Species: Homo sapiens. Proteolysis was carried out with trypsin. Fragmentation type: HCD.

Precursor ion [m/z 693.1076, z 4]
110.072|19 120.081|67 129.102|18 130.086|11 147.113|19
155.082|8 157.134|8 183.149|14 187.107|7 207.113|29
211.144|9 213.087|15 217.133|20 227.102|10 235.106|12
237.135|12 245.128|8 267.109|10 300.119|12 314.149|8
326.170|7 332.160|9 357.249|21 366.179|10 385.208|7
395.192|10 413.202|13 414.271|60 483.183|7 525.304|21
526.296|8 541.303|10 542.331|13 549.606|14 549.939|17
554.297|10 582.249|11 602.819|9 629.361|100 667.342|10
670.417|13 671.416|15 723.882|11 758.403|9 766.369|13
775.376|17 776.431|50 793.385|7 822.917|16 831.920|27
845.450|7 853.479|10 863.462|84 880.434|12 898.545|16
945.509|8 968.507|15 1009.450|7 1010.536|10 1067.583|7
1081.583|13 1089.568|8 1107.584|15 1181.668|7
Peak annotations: imm H (110.07), imm F (120.08), y1-18 (129.10), y1-17 (130.09), y1 (147.11), internal GP (155.08), internal PL-28 (183.15), internal FS-28 (207.11), internal PL (211.14), internal PF-28 (217.13), internal EP (227.10), internal FS (235.11), internal VH (237.14), internal PF (245.13), internal HE (267.11), internal PFS-18 (314.15), internal PFS (332.16), y3 (357.25), internal VHE (366.18), y4 (414.27), internal HESE (483.18), y5-17 (525.30), y5 (542.33), y10^2 (554.30), y6 (629.36), b13^2 (723.88), y7 (776.43), b15-18^2 (822.92), b15^2 (831.92), y8-18 (845.45), y8 (863.46), b16^2 (880.43), y9 (1010.54), b10 (1081.58), y10-18 (1089.57), y10 (1107.58)
Proposed peptide: (ac)-EGRIRGAALDVHESEPFSFSQGPLK
Assignment confidence: high
Modifications: acetylation on the N-terminus; Calculated mass: 2768.3882 Da; Intensity explained: 72%; Protein: C-terminal-binding protein 1 (CTBP1, Q13363); Protein positions: 281-305; Precursor neutral mass: 2768.401 Da